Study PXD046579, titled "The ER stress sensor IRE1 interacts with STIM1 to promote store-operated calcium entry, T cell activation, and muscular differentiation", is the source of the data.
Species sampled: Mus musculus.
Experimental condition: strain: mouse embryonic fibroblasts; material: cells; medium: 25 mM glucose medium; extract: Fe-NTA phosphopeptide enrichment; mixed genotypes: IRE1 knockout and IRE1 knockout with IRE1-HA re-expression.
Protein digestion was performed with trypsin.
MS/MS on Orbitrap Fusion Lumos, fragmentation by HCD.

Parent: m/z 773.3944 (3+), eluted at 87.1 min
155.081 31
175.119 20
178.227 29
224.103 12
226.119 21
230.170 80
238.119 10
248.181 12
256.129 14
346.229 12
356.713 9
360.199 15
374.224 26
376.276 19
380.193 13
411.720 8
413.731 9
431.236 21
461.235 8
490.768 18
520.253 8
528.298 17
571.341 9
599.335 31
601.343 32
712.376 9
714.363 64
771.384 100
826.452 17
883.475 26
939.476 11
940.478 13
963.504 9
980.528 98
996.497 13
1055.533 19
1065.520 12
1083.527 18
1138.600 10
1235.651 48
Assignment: (tmt)-GSPGADGPAGSPGTPGPQGIAGQR - confident, 99%
PTMs: a TMT 6/10/11-plex tag on the N-terminus | Mass error: -0.0 ppm | Explained intensity: 87% | Backbone bonds with an ion: 16 of 23 | Observed mass: 2317.161 Da | Residues whose order the peaks leave open: G1-S2, P3-G4, P8-A9, G13-T14, P17-Q18, G19-I20, G22-Q23
Annotated peaks:
771.38  b7
980.53  y10
230.17  whole tag
714.36  b6
1235.65  y13
601.34  y6
599.34  b5
155.08  internal PG
374.22  b2
883.48  y9
226.12  internal PQ
431.24  y4
175.12  y1
1055.53  a11
490.77  y10²⁺
1083.53  b11
826.45  y8
528.30  b4
360.20  y3
256.13  internal PGT
380.19  internal PGPQ
996.50  b10
1065.52  b11-H2O
346.23  a2
939.48  b9
1138.60  y12
238.12  internal PGT-H2O
963.50  y10-NH3
712.38  y7-NH3
571.34  a5
413.73  y8²⁺